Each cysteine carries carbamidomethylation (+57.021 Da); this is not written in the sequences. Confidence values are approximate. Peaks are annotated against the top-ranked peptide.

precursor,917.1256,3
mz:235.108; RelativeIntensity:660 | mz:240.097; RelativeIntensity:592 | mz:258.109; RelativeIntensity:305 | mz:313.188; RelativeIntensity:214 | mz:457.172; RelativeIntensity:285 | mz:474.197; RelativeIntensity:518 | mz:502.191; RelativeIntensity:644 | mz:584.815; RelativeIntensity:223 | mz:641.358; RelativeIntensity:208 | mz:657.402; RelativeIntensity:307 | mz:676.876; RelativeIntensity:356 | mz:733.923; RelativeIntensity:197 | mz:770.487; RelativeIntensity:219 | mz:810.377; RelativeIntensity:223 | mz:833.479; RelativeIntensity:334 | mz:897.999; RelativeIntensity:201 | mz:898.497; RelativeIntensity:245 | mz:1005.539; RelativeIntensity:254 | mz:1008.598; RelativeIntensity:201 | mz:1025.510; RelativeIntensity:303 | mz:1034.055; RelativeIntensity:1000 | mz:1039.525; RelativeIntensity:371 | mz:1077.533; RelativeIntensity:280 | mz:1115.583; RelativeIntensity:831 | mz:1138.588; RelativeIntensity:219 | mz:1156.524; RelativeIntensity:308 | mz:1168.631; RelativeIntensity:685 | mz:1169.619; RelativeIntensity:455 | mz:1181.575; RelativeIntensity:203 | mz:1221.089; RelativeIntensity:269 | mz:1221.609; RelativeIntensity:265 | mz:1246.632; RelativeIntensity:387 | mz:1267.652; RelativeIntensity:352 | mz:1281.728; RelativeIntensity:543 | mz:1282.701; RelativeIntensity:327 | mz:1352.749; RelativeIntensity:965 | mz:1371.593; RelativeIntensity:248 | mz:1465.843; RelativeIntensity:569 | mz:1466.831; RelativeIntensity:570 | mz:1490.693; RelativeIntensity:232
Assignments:
y5	657.402
y6	770.487
y8	1008.598
y9	1168.631
y9++	584.815
y10++	641.358
y11	1352.749
y11++	676.876
y12	1465.843
y14++	833.479
y15++	897.999
y17++	1005.539
y18++	1034.055
y19++	1115.583
y21++	1246.632
b2	258.109
b2-H2O	240.097
b4-H2O	502.191
y15++ 13C	898.497
Shortlist:
- EQN[+0.9840]FYGSQESIIALCTHLQQLIR [99%]
Mods: deamidation on N3
Elemental formula: C120H189N33O39S
Precursor error: +0.3 ppm
Protein match: Damage-control phosphatase ARMT1 (ARMT1, Q9H993)
Protein positions: 145-167
Species: Homo sapiens
Observed mass: 2748.355 Da
Residues whose order the peaks leave open: E1-Q2, N3-F4, S7-Q8, S10-I11, T16-H17, Q19-R23

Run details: Source organism: Homo sapiens. Precursor fragmentation: HCD.